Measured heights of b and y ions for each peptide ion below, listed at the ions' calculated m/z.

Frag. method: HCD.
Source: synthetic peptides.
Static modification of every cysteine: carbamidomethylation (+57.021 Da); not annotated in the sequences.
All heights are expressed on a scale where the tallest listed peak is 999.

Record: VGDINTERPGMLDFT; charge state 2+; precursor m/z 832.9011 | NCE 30
* 120.066 -> 60 y1
* 157.097 -> 80 b2
* 267.134 -> 340 y2
* 272.124 -> 999 b3
* 382.161 -> 30 y3
* 385.208 -> 110 b4
* 495.245 -> 20 y4
* 499.251 -> 70 b5
* 520.262 -> 20 b10++
* 585.782 -> 70 b11++
* 600.299 -> 40 b6
* 642.324 -> 30 b12++
* 699.838 -> 200 b13++
* 729.341 -> 40 b7
* 773.372 -> 50 b14++
* 780.360 -> 250 y7
* 885.442 -> 440 b8
* 936.461 -> 190 y8
* 1039.517 -> 30 b10
* 1065.503 -> 230 y9
* 1166.551 -> 350 y10
* 1170.557 -> 160 b11
* 1280.594 -> 649 y11
* 1283.641 -> 150 b12
* 1393.678 -> 70 y12
* 1398.668 -> 350 b13
* 1508.705 -> 30 y13
* 1565.726 -> 50 y14

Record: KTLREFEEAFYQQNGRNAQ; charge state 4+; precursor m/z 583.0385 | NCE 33
* 147.076 -> 609 y1
* 218.114 -> 60 y2
* 330.165 -> 20 y6++
* 332.156 -> 10 y3
* 388.227 -> 10 b6++
* 394.194 -> 20 y7++
* 452.748 -> 50 b7++
* 458.223 -> 20 y8++
* 488.258 -> 60 y4
* 499.335 -> 10 b4
* 517.269 -> 210 b8++
* 545.279 -> 400 y5
* 552.788 -> 999 b9++
* 626.322 -> 939 b10++
* 628.378 -> 20 b5
* 659.322 -> 589 y6
* 704.680 -> 20 b17+++
* 707.854 -> 200 b11++
* 734.351 -> 10 y18+++
* 771.883 -> 60 b12++
* 775.446 -> 40 b6
* 787.381 -> 290 y7
* 835.912 -> 10 b13++
* 904.489 -> 40 b7
* 915.439 -> 30 y8
* 1033.531 -> 40 b8
* 1104.568 -> 120 b9
* 1251.637 -> 50 b10

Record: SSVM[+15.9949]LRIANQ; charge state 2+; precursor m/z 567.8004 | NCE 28
* 147.076 -> 908 y1
* 175.071 -> 272 b2
* 261.119 -> 636 y2
* 274.140 -> 272 b3
* 332.156 -> 182 y3
* 421.175 -> 272 b4
* 445.241 -> 182 y4
* 480.768 -> 636 y8++
* 494.766 -> 363 b9++
* 601.342 -> 454 y5
* 690.360 -> 454 b6
* 714.426 -> 545 y6
* 803.444 -> 363 b7
* 861.461 -> 908 y7
* 874.482 -> 999 b8
* 960.530 -> 272 y8
* 988.524 -> 726 b9

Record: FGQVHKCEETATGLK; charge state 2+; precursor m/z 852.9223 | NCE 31
* 147.113 -> 420 y1
* 205.097 -> 70 b2
* 260.197 -> 240 y2
* 317.218 -> 420 y3
* 333.156 -> 999 b3
* 418.266 -> 480 y4
* 432.224 -> 200 b4
* 489.303 -> 190 y5
* 568.784 -> 70 y10++
* 569.283 -> 609 b5
* 590.351 -> 270 y6
* 608.774 -> 70 b10++
* 637.314 -> 939 y11++
* 644.293 -> 120 b11++
* 686.848 -> 390 y12++
* 694.817 -> 100 b12++
* 697.378 -> 470 b6
* 719.393 -> 130 y7
* 723.328 -> 390 b13++
* 779.388 -> 250 y14++
* 779.870 -> 559 b14++
* 848.436 -> 210 y8
* 986.451 -> 90 b8
* 1008.467 -> 879 y9
* 1115.494 -> 140 b9
* 1136.562 -> 729 y10
* 1216.542 -> 100 b10
* 1273.620 -> 799 y11
* 1287.579 -> 190 b11
* 1372.689 -> 150 y12
* 1388.626 -> 70 b12
* 1445.648 -> 70 b13
* 1558.732 -> 70 b14

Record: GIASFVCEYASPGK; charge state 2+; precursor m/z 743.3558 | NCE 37
* 147.113 -> 120 y1
* 171.113 -> 470 b2
* 204.134 -> 220 y2
* 242.150 -> 150 b3
* 301.187 -> 999 y3
* 329.182 -> 40 b4
* 388.219 -> 470 y4
* 456.200 -> 20 y8++
* 459.256 -> 140 y5
* 622.320 -> 120 y6
* 751.362 -> 90 y7
* 911.393 -> 260 y8
* 1010.461 -> 140 y9
* 1157.530 -> 40 y10
* 1244.562 -> 60 y11
* 1315.599 -> 30 y12

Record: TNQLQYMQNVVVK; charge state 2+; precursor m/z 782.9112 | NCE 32
* 147.113 -> 300 y1
* 216.098 -> 579 b2
* 246.181 -> 280 y2
* 344.156 -> 999 b3
* 345.250 -> 310 y3
* 444.318 -> 130 y4
* 457.241 -> 260 b4
* 558.361 -> 220 y5
* 585.299 -> 70 b5
* 817.460 -> 470 y7
* 980.523 -> 759 y8
* 1108.582 -> 569 y9
* 1121.504 -> 10 b9
* 1220.573 -> 20 b10
* 1221.666 -> 350 y10
* 1349.725 -> 60 y11

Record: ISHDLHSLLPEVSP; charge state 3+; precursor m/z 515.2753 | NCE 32
* 116.071 -> 999 y1
* 201.123 -> 30 b2
* 203.103 -> 440 y2
* 338.182 -> 30 b3
* 352.180 -> 20 b6++
* 395.696 -> 100 b7++
* 452.238 -> 220 b8++
* 453.209 -> 40 b4
* 508.780 -> 290 b9++
* 557.306 -> 80 b10++
* 566.293 -> 40 b5
* 621.828 -> 210 b11++
* 671.362 -> 10 b12++
* 703.352 -> 70 b6
* 790.384 -> 60 b7
* 903.468 -> 150 b8
* 1016.552 -> 320 b9
* 1242.648 -> 50 b11

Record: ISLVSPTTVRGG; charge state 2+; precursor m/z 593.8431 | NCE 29
* 201.123 -> 230 b2
* 289.162 -> 30 y3
* 314.207 -> 230 b3
* 344.193 -> 90 y7++
* 387.709 -> 100 y8++
* 413.276 -> 90 b4
* 489.278 -> 20 y5
* 493.785 -> 20 y10++
* 500.308 -> 30 b5
* 590.326 -> 30 y6
* 687.378 -> 669 y7
* 774.410 -> 999 y8
* 873.479 -> 330 y9
* 986.563 -> 100 y10
* 1073.595 -> 100 y11

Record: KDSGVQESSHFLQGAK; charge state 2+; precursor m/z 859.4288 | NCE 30
* 147.113 -> 187 y1
* 218.150 -> 62 y2
* 244.129 -> 375 b2
* 275.171 -> 843 y3
* 331.161 -> 250 b3
* 403.230 -> 531 y4
* 487.251 -> 500 b5
* 516.314 -> 406 y5
* 528.241 -> 62 b10++
* 601.775 -> 250 b11++
* 615.310 -> 94 b6
* 658.318 -> 312 b12++
* 663.382 -> 375 y6
* 722.347 -> 312 b13++
* 737.868 -> 999 y14++
* 744.352 -> 343 b7
* 750.857 -> 437 b14++
* 786.376 -> 780 b15++
* 795.381 -> 780 y15++
* 800.441 -> 281 y7
* 831.384 -> 187 b8
* 887.473 -> 250 y8
* 974.505 -> 656 y9
* 1055.475 -> 312 b10
* 1103.548 -> 749 y10
* 1202.544 -> 343 b11
* 1231.607 -> 656 y11
* 1315.628 -> 437 b12
* 1330.675 -> 62 y12
* 1443.686 -> 375 b13
* 1474.729 -> 250 y14
* 1589.755 -> 62 y15

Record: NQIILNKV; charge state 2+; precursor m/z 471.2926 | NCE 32
* 118.086 -> 70 y1
* 243.109 -> 999 b2
* 246.181 -> 450 y2
* 356.193 -> 320 b3
* 360.224 -> 400 y3
* 473.308 -> 470 y4
* 586.392 -> 519 y5
* 699.476 -> 390 y6

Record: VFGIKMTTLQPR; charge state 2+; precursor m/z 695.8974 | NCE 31
* 175.119 -> 90 y1
* 247.144 -> 320 b2
* 272.172 -> 200 y2
* 304.166 -> 959 b3
* 400.230 -> 100 y3
* 417.250 -> 120 b4
* 487.776 -> 360 y8++
* 513.314 -> 80 y4
* 544.318 -> 60 y9++
* 545.345 -> 30 b5
* 572.829 -> 320 y10++
* 614.362 -> 200 y5
* 646.363 -> 430 y11++
* 676.385 -> 110 b6
* 715.410 -> 619 y6
* 777.433 -> 30 b7
* 846.450 -> 999 y7
* 878.480 -> 10 b8
* 974.545 -> 849 y8
* 991.565 -> 20 b9
* 1087.629 -> 50 y9
* 1119.623 -> 30 b10
* 1144.651 -> 270 y10
* 1291.719 -> 20 y11

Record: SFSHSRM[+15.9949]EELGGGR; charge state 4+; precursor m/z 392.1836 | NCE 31
* 145.085 -> 70 y3++
* 173.595 -> 50 y4++
* 175.119 -> 160 y1
* 232.140 -> 150 y2
* 235.108 -> 90 b2
* 289.162 -> 310 y3
* 346.183 -> 999 y4
* 351.670 -> 30 b6++
* 415.532 -> 10 y11+++
* 425.187 -> 30 b7++
* 444.542 -> 10 y12+++
* 459.199 -> 30 b4
* 459.267 -> 110 y5
* 489.709 -> 170 b8++
* 546.231 -> 10 b5
* 554.230 -> 230 b9++

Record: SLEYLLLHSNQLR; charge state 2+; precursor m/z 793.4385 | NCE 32
* 175.119 -> 150 y1
* 201.123 -> 440 b2
* 288.203 -> 40 y2
* 330.166 -> 569 b3
* 377.701 -> 100 y6++
* 416.262 -> 40 y3
* 434.243 -> 50 y7++
* 490.785 -> 80 y8++
* 493.229 -> 290 b4
* 530.305 -> 100 y4
* 547.327 -> 60 y9++
* 606.313 -> 210 b5
* 617.337 -> 490 y5
* 628.859 -> 140 y10++
* 693.380 -> 120 y11++
* 719.397 -> 110 b6
* 754.395 -> 999 y6
* 832.482 -> 30 b7
* 867.480 -> 739 y7
* 969.540 -> 30 b8
* 980.564 -> 589 y8
* 1056.572 -> 10 b9
* 1093.648 -> 250 y9
* 1256.711 -> 140 y10
* 1385.754 -> 70 y11

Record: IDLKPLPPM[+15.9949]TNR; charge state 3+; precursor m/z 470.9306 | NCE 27
* 175.119 -> 60 y1
* 229.118 -> 270 b2
* 284.179 -> 20 b5++
* 317.652 -> 190 y5++
* 340.721 -> 20 b6++
* 342.202 -> 50 b3
* 366.179 -> 989 y6++
* 389.247 -> 160 b7++
* 390.210 -> 150 y3
* 437.773 -> 40 b8++
* 471.247 -> 280 y8++
* 535.295 -> 180 y9++
* 537.245 -> 180 y4
* 567.350 -> 180 b5
* 591.837 -> 90 y10++
* 634.298 -> 999 y5
* 649.350 -> 320 y11++
* 680.434 -> 609 b6
* 731.350 -> 330 y6
* 777.487 -> 20 b7
* 844.435 -> 20 y7
* 941.487 -> 500 y8